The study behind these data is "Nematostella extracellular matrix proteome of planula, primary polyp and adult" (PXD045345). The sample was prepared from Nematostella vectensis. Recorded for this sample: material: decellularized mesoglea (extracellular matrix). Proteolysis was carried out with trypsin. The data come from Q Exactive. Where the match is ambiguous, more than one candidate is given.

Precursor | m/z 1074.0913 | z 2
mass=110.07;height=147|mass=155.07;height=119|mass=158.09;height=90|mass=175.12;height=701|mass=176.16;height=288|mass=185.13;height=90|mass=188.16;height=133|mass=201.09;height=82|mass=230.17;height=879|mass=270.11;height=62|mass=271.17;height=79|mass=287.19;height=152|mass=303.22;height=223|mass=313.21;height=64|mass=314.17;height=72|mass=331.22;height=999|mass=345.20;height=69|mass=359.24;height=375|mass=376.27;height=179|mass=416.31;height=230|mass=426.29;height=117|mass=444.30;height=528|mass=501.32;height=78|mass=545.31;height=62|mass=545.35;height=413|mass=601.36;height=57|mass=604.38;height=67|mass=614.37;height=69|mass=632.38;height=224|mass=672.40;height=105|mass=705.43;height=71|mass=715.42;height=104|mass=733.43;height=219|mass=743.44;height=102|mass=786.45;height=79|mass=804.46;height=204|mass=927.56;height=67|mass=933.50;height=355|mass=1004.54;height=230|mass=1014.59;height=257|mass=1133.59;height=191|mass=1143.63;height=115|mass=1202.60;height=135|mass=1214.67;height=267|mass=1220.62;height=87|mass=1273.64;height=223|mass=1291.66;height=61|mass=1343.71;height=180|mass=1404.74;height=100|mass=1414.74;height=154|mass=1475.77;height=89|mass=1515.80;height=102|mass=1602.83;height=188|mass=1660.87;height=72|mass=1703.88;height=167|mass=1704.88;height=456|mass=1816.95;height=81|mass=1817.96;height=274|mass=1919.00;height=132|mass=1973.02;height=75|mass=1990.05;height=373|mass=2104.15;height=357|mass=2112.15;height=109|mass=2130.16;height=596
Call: [TMT6plex]-TITSTAEAESALAALEALR - 99%
Molecular formula: C89[13C]4H160N23[15N]O33
Calculated mass: 2146.1684 Da
Bond coverage: 16 of 18
Residues the ladder does not order: L15-E16, A17-L18
Peak assignments: 175.12 y1 +R; 359.24 y3 +AL; 601.36 y5 +LE; 672.40 y6 +A; 743.44 y7 +A; 927.56 y9 +AL; 1014.59 y10 +S; 1143.63 y11 +E; 1214.67 y12 +A; 1343.71 y13 +E; 1414.74 y14 +A; 1515.80 y15 +T; 1602.83 y16 +S; 1703.88 y17 +T; 1816.95 y18 +I; 331.22 b1 +[TMT6plex]-T; 444.30 b2 +I; 545.35 b3 +T; 632.38 b4 +S; 733.43 b5 +T; 804.46 b6 +A; 933.50 b7 +E; 1004.54 b8 +A; 1133.59 b9 +E; 1220.62 b10 +S; 1291.66 b11 +A; 1404.74 b12 +L; 1475.77 b13 +A; 158.09 y1-NH3; 271.17 y2-NH3; 426.29 b2-H2O; 614.37 b4-H2O; 715.42 b5-H2O; 786.45 b6-H2O; 1202.60 b10-H2O; 1273.64 b11-H2O; 303.22 a1; 416.31 a2; 604.38 a4; 705.43 a5; 185.13 internal AL; 201.09 internal AE; 314.17 internal ALE; 230.17 cleaved tag